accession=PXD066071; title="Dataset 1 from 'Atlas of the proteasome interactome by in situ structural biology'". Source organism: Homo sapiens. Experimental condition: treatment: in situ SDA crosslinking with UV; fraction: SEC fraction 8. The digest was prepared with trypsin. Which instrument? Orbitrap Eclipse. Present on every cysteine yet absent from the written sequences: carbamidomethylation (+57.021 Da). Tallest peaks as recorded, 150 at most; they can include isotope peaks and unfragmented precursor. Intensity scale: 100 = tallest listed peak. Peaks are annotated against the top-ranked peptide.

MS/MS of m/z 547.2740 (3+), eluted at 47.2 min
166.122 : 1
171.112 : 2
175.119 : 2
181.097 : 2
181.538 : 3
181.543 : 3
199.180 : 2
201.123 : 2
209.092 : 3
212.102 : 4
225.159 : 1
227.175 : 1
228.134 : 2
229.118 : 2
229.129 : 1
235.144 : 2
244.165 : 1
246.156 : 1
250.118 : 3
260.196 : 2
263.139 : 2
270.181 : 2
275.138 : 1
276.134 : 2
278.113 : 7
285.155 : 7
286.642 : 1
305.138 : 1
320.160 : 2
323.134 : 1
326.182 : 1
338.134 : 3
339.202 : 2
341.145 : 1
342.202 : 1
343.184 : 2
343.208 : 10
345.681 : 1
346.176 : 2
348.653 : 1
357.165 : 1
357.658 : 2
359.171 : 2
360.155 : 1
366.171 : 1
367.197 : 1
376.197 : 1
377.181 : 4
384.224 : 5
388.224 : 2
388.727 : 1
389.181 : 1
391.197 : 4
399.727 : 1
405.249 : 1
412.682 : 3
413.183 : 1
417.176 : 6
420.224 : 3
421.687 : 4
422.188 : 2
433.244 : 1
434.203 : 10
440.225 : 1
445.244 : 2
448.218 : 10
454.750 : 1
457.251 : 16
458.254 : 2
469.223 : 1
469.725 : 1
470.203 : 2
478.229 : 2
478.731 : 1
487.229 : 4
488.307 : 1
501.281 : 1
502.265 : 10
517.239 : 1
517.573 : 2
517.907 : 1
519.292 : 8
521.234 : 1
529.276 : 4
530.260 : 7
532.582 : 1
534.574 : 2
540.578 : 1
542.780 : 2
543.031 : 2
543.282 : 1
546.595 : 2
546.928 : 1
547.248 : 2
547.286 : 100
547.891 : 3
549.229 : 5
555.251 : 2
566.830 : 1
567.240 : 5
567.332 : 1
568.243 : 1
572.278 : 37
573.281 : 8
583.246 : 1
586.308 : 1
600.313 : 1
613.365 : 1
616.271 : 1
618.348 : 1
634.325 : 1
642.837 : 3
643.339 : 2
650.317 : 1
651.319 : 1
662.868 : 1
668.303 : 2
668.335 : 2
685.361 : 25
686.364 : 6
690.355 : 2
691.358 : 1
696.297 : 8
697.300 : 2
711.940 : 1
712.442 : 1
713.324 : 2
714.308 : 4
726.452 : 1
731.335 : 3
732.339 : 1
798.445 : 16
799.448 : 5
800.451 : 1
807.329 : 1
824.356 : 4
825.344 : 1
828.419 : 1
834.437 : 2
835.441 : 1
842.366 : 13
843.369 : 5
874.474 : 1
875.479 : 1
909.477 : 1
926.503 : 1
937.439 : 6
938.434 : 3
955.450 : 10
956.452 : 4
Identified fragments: y_1 175.119, y_2 246.156, y_3 343.208, y_4 457.251, y_4^2 229.129, y_5 572.278, y_5^2 286.642, y_6 685.361, y_6^2 343.184, y_7 798.445, y_7^2 399.727, y_8 926.503, y_11^2 642.837, b_5 567.240, b_6 714.308, b_7 842.366, b_8 955.450, y_3-NH3 326.182, y_4-NH3 440.225, y_5-NH3 555.251, y_6-NH3 668.335, y_8-NH3 909.477, y_8-H2O^2 454.750, y_11-NH3^2 634.325, b_2-H2O 209.092, b_3-H2O 338.134, b_5-H2O 549.229, b_6-H2O 696.297, b_7-H2O 824.356, b_7-NH3 825.344, b_8-H2O 937.439, internal LL-CO 199.180, internal LD-CO 201.123, internal PN 212.102, internal LL 227.175, internal LD 229.118, internal FQ 276.134, internal EPN-H2O 323.134, internal EPN 341.145, internal LLD 342.202, internal PNF 359.171, internal PNFQ 487.229, internal PNFQL 600.313, internal PEPNFQ 713.324, y_4+i 458.254, b_5+i 568.243, y_5+i 573.281, y_11^2+i 643.339, y_6+i 686.364, b_6-H2O+i 697.300, y_7+i 799.448, y_7+2i 800.451, b_7+i 843.369, b_8+i 956.452
Peptide: EPEPNFQLLDNPAR
Confidence: 99%
Modified residues: none
Error: -0.0 ppm
Backbone bonds with an ion: 10 of 13
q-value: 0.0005
Taxon: Homo sapiens
Stretches of unproven order: E1-E3, P4-N5